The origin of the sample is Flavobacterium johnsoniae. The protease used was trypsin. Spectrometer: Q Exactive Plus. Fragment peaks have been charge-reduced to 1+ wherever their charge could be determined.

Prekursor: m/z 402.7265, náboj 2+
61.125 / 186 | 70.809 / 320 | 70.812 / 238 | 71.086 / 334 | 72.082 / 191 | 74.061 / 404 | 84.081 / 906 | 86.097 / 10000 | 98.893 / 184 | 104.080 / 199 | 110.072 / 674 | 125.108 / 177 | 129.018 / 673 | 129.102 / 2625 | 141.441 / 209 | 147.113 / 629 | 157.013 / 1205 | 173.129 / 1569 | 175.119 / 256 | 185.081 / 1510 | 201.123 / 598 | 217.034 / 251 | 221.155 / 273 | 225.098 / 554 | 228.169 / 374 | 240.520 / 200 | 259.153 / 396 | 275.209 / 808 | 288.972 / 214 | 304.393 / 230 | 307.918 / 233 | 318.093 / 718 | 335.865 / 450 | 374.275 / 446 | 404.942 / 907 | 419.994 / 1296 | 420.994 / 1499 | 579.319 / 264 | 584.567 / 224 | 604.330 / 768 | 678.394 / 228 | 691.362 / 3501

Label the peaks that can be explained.
72.082 is imm. V; 84.081 is imm. K-NH3; 86.097 is imm. L/I; 129.102 is y1-H2O; 147.113 is y1; 173.129 is a2; 201.123 is b2; 228.169 is int. VK; 275.209 is y2; 318.093 is int. SDD; 374.275 is y3; 604.330 is y5; 691.362 is y6

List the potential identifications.
1. LSDDVKK: 0.95

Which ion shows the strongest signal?
It is imm. L/I at m/z 86.097: the immonium ion of leucine or isoleucine.